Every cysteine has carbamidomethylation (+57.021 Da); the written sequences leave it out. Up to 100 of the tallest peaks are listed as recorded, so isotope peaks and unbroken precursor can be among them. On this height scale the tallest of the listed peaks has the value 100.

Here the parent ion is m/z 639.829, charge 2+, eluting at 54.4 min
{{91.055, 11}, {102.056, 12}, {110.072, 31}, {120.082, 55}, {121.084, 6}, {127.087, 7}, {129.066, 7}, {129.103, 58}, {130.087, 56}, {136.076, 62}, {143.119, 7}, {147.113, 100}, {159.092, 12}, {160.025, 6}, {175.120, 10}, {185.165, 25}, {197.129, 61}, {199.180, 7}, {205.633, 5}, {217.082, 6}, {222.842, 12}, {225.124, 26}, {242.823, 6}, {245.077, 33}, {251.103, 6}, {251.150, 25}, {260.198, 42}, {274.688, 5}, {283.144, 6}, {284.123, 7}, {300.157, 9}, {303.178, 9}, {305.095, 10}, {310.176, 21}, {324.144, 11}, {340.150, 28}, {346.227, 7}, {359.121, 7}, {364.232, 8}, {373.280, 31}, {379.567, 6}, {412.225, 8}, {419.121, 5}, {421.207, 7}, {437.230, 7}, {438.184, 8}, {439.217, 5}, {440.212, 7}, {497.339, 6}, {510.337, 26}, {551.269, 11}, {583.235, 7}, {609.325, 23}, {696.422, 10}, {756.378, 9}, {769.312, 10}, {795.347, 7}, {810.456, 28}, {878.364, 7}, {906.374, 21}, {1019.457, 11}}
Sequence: [Gln->pyro-Glu]-QLDENWHLLK
Posterior probability: 0.99
Modified residues: cyclisation to pyroglutamate on the N-terminus | Molecular formula: C59H87N15O17 | Calculated mass: 1277.6404 Da | Bond coverage: 8 of 9 | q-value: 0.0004 | Protein: Probable Xaa-Pro aminopeptidase P (SMACR_08089, A0A8S8ZKU6) | Protein positions: 150-159 | Organism: Sordaria macrospora | Observed mass: 1277.643 Da | Stretches of unproven order: Q1-L2
Fragment annotation: 147.113 = y1; 260.198 = y2; 373.280 = y3; 510.337 = y4; 696.422 = y5; 810.456 = y6; 225.124 = b2; 340.150 = b3; 583.235 = b5; 769.312 = b6; 906.374 = b7; 1019.457 = b8; 129.103 = y1-H2O; 130.087 = y1-NH3; 197.129 = a2; 217.082 = int DE-CO; 245.077 = int DE; 251.150 = int HL; 324.144 = int WH; 359.121 = int DEN; 364.232 = int HLL; 437.230 = int WHL; 438.184 = int NWH; 551.269 = int NWHL; 102.056 = imm E; 110.072 = imm H; 159.092 = imm W

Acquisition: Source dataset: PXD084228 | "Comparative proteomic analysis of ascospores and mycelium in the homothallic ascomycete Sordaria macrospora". Organism: Sordaria macrospora. Recorded for this sample: genotype: wild type; medium: SWG medium. Enzymatic digestion was performed using trypsin. The spectra come from Q Exactive HF, and fragmentation was by HCD.